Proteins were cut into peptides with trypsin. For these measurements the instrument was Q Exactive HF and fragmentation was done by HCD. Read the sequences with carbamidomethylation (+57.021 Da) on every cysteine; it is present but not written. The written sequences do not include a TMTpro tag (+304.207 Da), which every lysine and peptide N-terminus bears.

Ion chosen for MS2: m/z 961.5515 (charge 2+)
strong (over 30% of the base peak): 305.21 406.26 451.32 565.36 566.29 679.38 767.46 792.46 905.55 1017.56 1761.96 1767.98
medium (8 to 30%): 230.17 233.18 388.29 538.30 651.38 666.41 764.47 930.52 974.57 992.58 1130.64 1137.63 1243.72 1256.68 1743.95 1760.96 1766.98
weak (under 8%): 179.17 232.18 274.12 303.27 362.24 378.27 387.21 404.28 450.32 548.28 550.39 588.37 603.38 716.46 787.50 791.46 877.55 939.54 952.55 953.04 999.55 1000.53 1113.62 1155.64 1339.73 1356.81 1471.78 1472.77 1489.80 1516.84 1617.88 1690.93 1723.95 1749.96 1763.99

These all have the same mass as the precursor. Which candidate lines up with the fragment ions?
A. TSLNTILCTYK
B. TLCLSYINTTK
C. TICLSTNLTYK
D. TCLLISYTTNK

(D)

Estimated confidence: firm
Peak labels:
m/z 274.12: CL internal
m/z 305.21: cleaved tag
m/z 378.27: a1
m/z 387.21: CLL internal
m/z 406.26: b1
m/z 451.32: y1
m/z 538.30: a2
m/z 548.28: b2-18
m/z 565.36: y2
m/z 566.29: b2
m/z 651.38: a3
m/z 666.41: y3
m/z 679.38: b3
m/z 764.47: a4
m/z 767.46: y4
m/z 792.46: b4
m/z 877.55: a5
m/z 905.55: b5
m/z 930.52: y5
m/z 952.55: parent-18^2
m/z 953.04: parent-17^2
m/z 974.57: b6-18
m/z 992.58: b6
m/z 999.55: y6-18
m/z 1000.53: y6-17
m/z 1017.56: y6
m/z 1113.62: y7-17
m/z 1130.64: y7
m/z 1137.63: b7-18
m/z 1155.64: b7
m/z 1243.72: y8
m/z 1256.68: b8
m/z 1339.73: b9-18
m/z 1356.81: y9
m/z 1471.78: b10
m/z 1472.77: b10 M+1
m/z 1516.84: y10